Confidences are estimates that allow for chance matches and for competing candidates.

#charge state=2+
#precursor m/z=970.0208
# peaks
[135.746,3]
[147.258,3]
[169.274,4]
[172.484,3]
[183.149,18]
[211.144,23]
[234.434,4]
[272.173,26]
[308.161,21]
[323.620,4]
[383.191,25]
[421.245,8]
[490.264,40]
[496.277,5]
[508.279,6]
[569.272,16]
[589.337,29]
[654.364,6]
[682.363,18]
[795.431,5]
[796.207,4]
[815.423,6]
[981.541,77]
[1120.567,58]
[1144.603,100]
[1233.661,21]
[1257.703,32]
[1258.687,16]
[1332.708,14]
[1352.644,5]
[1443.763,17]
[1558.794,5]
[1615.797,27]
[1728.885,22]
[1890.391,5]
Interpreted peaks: 1144.60 = y9, 981.54 = y8, 1257.70 = y10, 1615.80 = y13, 272.17 = y2, 383.19 = internal PLGD, 211.14 = b2, 1728.89 = y14, 183.15 = a2, 682.36 = b6, 1443.76 = y11, 569.27 = internal PLGDW, 654.36 = a6, 496.28 = b5, 1558.79 = y12, 795.43 = b7
Plausible peptides:
1) LPLGDWIYPEIQLEPR (very high, 99%)
Formula: C92H139N21O25
Calculated mass: 1938.0251 Da
Mass error: +1.0 ppm
Intensity explained: 62%
Bonds covered: 8 of 15
Source protein: Uncharacterized protein LOC113498223 (LOC113498223, A0A7E5W0X5)

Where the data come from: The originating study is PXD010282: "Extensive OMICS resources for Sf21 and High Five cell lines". The study covers Spodoptera frugiperda and Trichoplusia ni. Conditions of this sample: strain: High Five; material: cells; extract: tryptic peptides, high pH reversed-phase prefractionated; method: MaxQuant Andromeda peak list, HCD FTMS. Digestion enzyme: trypsin. Where isotope peaks gave a fragment's charge, it was converted to its singly charged m/z.